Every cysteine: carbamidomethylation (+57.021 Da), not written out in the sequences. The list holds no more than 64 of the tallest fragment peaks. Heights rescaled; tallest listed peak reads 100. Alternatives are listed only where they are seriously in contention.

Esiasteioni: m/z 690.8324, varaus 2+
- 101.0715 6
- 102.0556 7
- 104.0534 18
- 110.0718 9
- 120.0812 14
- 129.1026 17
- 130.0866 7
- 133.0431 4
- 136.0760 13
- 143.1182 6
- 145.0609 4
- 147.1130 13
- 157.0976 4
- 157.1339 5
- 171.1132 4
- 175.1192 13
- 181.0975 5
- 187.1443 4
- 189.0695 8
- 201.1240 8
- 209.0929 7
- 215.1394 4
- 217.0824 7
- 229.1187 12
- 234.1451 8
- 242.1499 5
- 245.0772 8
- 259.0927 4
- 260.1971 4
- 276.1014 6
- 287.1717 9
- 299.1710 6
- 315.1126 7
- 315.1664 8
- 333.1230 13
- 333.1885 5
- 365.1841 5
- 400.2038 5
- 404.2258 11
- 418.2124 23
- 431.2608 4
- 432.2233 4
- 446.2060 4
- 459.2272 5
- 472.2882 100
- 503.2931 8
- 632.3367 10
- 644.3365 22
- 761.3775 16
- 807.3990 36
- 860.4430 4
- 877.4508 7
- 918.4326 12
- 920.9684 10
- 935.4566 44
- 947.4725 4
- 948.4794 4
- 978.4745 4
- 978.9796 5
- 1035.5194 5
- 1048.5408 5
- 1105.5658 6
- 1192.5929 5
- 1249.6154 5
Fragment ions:
y4	472.29
y8	935.46
y7	807.40
a5	418.21
y6	644.34
Imm-M	104.05
Imm-Y	136.08
y1	175.12
b4	333.12
y8-NH3	918.43
int. SL	201.12
int. GSGI	315.17
b2	189.07
b4-H2O	315.11
int. GI-CO	143.12
int. GIQ	299.17
Imm-Q	101.07
y10	1105.57
b3	276.10
y12	1249.62
y11	1192.59
y8-H2O 2+	459.23
y9	1048.54
int. IQ	242.15
b5	446.21
int. GI	171.11
int. GS	145.06
Sequence: MGSGIQYGDPSLR - secure, 99%
Formula: C58H93N17O20S | Precursor mass error: -0.1 ppm | Intensity explained: 60% | Bonds covered: 9 of 12 | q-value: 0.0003 | Neutral mass: 1379.650 Da | Stretches of unproven order: G8-D9, P10-L12

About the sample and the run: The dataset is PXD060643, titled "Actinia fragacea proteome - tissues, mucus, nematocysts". Organism: Actinia fragacea. Recorded for this sample: extract: SDT buffer protein extract, trypsin digest. Peptides were produced with trypsin as the protease. Instrument: Q Exactive HF (fragmentation by HCD).